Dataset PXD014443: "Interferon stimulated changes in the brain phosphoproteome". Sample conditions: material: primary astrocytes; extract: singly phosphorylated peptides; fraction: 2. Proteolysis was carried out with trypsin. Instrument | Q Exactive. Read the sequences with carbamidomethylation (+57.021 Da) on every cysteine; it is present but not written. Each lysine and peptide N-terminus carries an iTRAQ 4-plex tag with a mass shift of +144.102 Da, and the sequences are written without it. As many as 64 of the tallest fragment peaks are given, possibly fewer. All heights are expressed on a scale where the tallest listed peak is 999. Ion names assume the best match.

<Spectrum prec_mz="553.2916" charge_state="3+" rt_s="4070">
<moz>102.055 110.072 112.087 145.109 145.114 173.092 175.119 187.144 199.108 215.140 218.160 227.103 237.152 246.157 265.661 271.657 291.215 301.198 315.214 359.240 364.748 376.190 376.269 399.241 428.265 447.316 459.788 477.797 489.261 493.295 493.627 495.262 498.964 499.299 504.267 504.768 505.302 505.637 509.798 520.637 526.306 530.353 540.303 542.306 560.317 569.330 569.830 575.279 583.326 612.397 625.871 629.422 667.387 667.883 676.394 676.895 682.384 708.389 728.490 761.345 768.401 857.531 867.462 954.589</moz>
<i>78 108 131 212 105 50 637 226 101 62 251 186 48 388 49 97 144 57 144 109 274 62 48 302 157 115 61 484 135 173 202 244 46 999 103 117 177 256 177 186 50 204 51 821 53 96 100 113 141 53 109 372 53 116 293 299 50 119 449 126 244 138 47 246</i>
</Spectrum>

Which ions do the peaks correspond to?
542.306,b4-H3PO4
175.119,y1
477.797,y7-CH4SO++
728.490,y5-CH4SO
246.157,b1
629.422,y4-CH4SO
676.394,y4-NH3
218.160,a1
954.589,y7-CH4SO
768.401,b6-H3PO4
145.109,whole tag
530.353,y3-CH4SO
520.637,precursor-H3PO4+++
509.798,y7++
428.265,b3-H3PO4
857.531,y6-CH4SO
112.087,immonium R-NH3
447.316,y2
359.240,b2
102.055,immonium E
867.462,b7-H3PO4

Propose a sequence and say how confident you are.
TIS(ph)NPEVVM(ox)KR
Assignment confidence: 0.99

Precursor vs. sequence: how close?
The theoretical m/z is 553.2911, which gives an error of +1.0 ppm.